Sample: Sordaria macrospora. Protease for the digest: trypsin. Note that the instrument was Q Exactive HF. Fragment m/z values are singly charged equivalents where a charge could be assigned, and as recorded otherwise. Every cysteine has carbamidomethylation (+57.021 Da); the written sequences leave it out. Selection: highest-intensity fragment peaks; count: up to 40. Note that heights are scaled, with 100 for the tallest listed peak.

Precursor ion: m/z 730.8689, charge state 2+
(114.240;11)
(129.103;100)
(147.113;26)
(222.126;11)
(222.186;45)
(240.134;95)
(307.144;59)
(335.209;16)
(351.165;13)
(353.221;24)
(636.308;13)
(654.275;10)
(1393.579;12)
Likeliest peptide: [-17.0265]-QKIETELETVCK
P(correct): 90%
Modified residues: cyclisation to pyroglutamate on the N-terminus | Molecular formula: C62H105N15O23S | Monoisotopic mass: 1459.7228 Da | Precursor mass error: +0.3 ppm | Explained intensity: 79% | Cleavages seen: 5 of 11 | Protein match: 14-3-3 domain-containing protein (SMACR_04577, A0A8S9A2I6) | Residues: 67-78 | Protein's organism: Sordaria macrospora | Observed mass: 1459.723 Da
Matched peaks: 147.113 [y1] | 307.144 [y2] | 636.308 [y5] | 240.134 [b2] | 353.221 [b3] | 129.103 [y1-H2O] | 222.126 [b2-H2O] | 335.209 [b3-H2O]